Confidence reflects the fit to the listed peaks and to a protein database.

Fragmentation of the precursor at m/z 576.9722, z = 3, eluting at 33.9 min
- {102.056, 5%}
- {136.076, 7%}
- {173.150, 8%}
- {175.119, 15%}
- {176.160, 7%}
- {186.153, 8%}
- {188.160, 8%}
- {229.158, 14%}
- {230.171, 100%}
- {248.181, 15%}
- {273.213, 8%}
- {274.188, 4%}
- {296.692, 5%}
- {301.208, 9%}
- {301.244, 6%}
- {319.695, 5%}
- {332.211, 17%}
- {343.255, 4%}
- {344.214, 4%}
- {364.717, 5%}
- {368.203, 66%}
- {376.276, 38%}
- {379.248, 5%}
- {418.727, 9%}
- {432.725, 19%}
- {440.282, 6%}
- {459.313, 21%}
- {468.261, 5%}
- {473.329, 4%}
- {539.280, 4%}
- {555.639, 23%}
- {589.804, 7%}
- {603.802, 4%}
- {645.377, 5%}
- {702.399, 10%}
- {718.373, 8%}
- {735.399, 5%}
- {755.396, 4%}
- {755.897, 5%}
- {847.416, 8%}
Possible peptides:
1) [+229.1629]-ARYDEVGGEM[+15.9949]K[+229.1629]: 99%
Elemental formula: C68[13C]8H123N17[15N]2O24S
Precursor mass error: +1.7 ppm
Bonds covered: 7 of 10
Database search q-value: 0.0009
Observed mass: 1727.895 Da
Residues whose order the peaks leave open: Y3-D4, V6-G8
Peak identities: imm. E at 102.06, imm. Y at 136.08, b2(2+) at 229.16, intact tag at 230.17, a1 at 273.21, b1 at 301.21, b4(2+) at 368.20, y1 at 376.28, b5(2+) at 432.73, b2-17 at 440.28, y2-64 at 459.31, b8(2+) at 539.28, prec-64(3+) at 555.64, b9(2+) at 603.80, y4-64 at 645.38, y5-64 at 702.40, b4-17 at 718.37, b4 at 735.40, b5-17 at 847.42

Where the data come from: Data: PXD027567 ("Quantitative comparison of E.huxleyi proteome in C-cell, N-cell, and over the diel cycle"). The sample is from Emiliania huxleyi. Proteolysis: trypsin. Instrument: Q Exactive HF; fragmentation: HCD.